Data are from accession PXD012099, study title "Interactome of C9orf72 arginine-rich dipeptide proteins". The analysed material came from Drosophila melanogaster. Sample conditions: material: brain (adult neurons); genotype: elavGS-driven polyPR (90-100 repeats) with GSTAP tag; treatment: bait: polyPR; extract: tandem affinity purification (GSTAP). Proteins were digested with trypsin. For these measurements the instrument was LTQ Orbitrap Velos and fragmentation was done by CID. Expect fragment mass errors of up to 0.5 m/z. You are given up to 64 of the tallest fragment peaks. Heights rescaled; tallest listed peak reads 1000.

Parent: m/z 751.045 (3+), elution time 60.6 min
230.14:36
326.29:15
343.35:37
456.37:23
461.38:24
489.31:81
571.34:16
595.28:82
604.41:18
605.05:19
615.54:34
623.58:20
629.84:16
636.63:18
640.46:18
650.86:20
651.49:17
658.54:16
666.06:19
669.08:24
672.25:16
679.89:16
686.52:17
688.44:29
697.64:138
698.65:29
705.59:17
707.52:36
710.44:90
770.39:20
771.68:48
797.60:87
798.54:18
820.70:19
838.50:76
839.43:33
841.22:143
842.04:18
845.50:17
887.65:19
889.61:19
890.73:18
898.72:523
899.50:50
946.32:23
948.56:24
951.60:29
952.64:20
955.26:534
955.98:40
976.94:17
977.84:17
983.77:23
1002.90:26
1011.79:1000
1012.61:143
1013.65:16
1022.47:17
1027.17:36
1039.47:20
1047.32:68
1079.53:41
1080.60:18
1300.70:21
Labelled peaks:
1011.79	y18++
955.26	y17++
898.72	y16++
841.22	y15++
697.64	y12++
710.44	y5
797.60	y14++
595.28	y4
838.50	y6
1047.32	y19++
1079.53	y9
343.35	b3
230.14	b2
707.52	b14++
615.54	b12++
839.43	y6 13C
951.60	y7
688.44	y12-H2O++
946.32	y17-H2O++
456.37	b4
1300.70	b13
952.64	y7 13C
1039.47	b19++
1080.60	y9 13C
Best match: (+57.02)-TALLDSLSGEKGALQDYQER
Chance of being right: 85%
Other possibilities: -
Modifications: carbamidomethylation on the N-terminus; Theoretical neutral mass: 2250.1128 Da; Explained intensity: 75%; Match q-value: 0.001; Measured neutral mass: 2250.113 Da; Residues the ladder does not order: L7-S8, G9-K11, Y17-E19